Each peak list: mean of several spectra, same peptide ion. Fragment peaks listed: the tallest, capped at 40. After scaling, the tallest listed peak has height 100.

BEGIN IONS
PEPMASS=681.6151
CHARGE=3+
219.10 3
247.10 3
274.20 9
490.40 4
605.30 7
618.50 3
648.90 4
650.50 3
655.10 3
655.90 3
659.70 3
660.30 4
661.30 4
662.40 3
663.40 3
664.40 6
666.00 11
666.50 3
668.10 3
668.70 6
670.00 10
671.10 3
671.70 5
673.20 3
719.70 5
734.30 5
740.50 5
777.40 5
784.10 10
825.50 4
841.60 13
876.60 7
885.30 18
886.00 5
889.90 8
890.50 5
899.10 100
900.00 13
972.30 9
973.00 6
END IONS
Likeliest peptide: VFDDSDEKEDEEDTDVR
Estimated probability: 0.99
Explained intensity: 62% | Order not fixed by the main ion series: D6-E7, K8-E11, T14-D15, V16-R17
Ions assigned: y15^2+ 899.10, b15^2+ 885.30, y14^2+ 841.60, y13^2+ 784.10, y16^2+ 972.30, y2 274.20, y15-H2O^2+ 889.90, y5 605.30, b12^2+ 719.70, y6 734.30, b13^2+ 777.40, y12^2+ 740.50, b2 247.10, y10^2+ 618.50, a2 219.10

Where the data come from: Material from Rattus norvegicus was analysed. MS/MS fragmentation: CID. Fragment masses are of low resolution, good to about 0.5 m/z.